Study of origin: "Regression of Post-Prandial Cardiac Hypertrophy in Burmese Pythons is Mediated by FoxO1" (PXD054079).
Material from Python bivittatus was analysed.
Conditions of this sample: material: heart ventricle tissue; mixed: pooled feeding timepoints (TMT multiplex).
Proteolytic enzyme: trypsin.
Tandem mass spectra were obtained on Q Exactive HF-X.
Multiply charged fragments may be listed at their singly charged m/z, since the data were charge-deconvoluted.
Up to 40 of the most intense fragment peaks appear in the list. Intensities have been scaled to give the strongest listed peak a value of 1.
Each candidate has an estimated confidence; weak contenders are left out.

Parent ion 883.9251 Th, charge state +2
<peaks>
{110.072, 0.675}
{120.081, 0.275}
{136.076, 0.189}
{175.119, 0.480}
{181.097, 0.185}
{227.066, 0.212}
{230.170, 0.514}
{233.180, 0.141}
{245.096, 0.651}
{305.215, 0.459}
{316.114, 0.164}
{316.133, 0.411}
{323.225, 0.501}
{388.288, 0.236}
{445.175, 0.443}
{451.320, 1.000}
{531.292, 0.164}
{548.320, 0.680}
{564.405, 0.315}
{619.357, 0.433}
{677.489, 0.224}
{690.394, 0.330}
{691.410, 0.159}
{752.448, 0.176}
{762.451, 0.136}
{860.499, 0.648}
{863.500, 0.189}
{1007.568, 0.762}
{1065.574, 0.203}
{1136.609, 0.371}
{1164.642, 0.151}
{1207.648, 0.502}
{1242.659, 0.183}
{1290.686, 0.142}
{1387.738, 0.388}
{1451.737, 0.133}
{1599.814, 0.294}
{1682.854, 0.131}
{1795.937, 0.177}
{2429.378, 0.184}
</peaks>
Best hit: [Acetyl]-SDAPM[Oxidation]AEFGLAAPYLR
Est. probability: 99%
Modifications: acetylation on the N-terminus and oxidation on M5 | Theoretical neutral mass: 1765.8345 Da | Intensity explained: 49% | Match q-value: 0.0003 | Protein match: Myosin-6 (LOC103065347, A0A9F5JBQ6) | Observed mass: 1765.836 Da | Order not fixed by the main ion series: S1-A3, P4-M5, G9-L10, P13-L15
Fragment annotation: y1 at 175.12, y4 at 548.32, y5 at 619.36, y6 at 690.39, y8 at 860.50, y9 at 1007.57, y10 at 1136.61, y11 at 1207.65, y13 at 1451.74, b3 at 316.11, y4-17 at 531.29, y12-64 at 1290.69, y13-64 at 1387.74, b2-18 at 227.07, internal APM[Oxidation] at 316.13, internal PM[Oxidation]AE at 445.18, imm(F) at 120.08, imm(Y) at 136.08